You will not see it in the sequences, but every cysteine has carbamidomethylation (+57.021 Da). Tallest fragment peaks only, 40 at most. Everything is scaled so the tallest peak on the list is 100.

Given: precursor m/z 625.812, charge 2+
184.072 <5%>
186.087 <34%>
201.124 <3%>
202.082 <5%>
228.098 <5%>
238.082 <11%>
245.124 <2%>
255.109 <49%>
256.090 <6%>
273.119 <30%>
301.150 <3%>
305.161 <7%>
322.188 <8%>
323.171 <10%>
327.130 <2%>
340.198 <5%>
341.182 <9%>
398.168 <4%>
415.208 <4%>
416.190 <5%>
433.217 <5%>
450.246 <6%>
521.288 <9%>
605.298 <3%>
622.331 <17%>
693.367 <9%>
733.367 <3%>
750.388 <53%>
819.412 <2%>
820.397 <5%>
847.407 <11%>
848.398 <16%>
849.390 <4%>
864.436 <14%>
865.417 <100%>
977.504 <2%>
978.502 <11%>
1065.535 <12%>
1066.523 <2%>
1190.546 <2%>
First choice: ANSIN(+0.98)GATAQFR
Reliability: 98%
Modified residues: deamidation on N5; Theoretical neutral mass: 1249.6051 Da; Order not fixed by the main ion series: A1-N2, F11-R12
Fragment annotation: internal NS-H2O at 184.072, b2+ at 186.087, internal SI at 201.124, internal NS at 202.082, a3+ at 245.124, b3-H2O+ at 255.109, b3-NH3+ at 256.090, b3+ at 273.119, internal TAQ at 301.150, y2-NH3+ at 305.161, y2+ at 322.188, y8++ at 433.217, y3+ at 450.246, y4+ at 521.288, y5+ at 622.331, y6+ at 693.367, y7-NH3+ at 733.367, y7+ at 750.388, y8-H2O+ at 847.407, y8-NH3+ at 848.398, y8+ at 865.417, y9+ at 978.502, y10+ at 1065.535

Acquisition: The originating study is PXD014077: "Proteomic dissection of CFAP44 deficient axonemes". Sampled organism(s): Leishmania mexicana MHOM/GT/2001/U1103. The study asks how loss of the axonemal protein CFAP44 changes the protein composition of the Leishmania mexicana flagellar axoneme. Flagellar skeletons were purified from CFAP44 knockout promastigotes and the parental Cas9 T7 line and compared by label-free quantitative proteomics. Conditions of this sample: strain: MHOM/GT/2001/U1103 Cas9 T7; material: flagellar skeletons (axonemes) of promastigotes; genotype: parental (Cas9 T7); extract: detergent- and salt-insoluble flagellar skeleton fraction. The proteins underwent trypsin digestion. Spectra were recorded on Q Exactive using HCD fragmentation.